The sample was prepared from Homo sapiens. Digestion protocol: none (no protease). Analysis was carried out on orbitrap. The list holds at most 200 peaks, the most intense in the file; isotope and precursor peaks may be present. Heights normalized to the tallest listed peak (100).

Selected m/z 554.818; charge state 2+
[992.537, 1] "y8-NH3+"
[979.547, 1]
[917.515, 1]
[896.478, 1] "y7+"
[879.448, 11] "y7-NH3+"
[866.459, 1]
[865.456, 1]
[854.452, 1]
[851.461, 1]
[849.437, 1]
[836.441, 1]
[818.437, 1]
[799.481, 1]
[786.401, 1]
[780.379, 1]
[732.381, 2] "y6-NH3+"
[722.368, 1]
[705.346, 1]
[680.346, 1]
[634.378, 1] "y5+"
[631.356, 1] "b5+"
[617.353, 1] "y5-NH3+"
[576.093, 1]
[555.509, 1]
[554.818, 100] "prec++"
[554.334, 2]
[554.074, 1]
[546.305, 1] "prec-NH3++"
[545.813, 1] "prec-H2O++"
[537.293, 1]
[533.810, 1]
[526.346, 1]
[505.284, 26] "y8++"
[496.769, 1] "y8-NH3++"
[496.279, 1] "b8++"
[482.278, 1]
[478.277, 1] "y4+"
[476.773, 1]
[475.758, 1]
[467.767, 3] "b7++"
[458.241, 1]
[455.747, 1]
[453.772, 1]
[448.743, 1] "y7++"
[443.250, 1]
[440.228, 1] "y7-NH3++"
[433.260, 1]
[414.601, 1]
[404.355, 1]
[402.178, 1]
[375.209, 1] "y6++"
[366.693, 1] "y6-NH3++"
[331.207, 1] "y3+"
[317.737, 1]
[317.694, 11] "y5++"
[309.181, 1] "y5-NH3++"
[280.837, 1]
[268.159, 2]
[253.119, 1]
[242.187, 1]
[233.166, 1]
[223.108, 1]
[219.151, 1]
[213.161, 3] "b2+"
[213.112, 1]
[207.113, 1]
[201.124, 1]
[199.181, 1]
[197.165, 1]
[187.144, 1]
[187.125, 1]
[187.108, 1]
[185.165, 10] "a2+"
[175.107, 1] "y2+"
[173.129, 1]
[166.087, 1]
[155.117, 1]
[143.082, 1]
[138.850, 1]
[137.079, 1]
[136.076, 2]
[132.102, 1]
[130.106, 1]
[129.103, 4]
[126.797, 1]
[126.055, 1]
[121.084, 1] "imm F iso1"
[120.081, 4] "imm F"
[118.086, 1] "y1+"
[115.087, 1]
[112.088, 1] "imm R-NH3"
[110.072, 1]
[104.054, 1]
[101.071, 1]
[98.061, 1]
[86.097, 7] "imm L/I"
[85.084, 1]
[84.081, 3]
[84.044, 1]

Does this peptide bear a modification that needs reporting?
No, nothing to report.

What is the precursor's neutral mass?
1107.621 Da, found by subtracting 1.00728 from the m/z and multiplying the difference by 2.

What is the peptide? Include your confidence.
{"VIFDRFRGV": "99%"}

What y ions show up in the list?
y1, y2, y3, y4, y5, y6, y7 and y8.

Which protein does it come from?
Prohibitin 1 (PHB1, P35232), residues 37 to 45.

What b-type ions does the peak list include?
b2, b5, b7 and b8.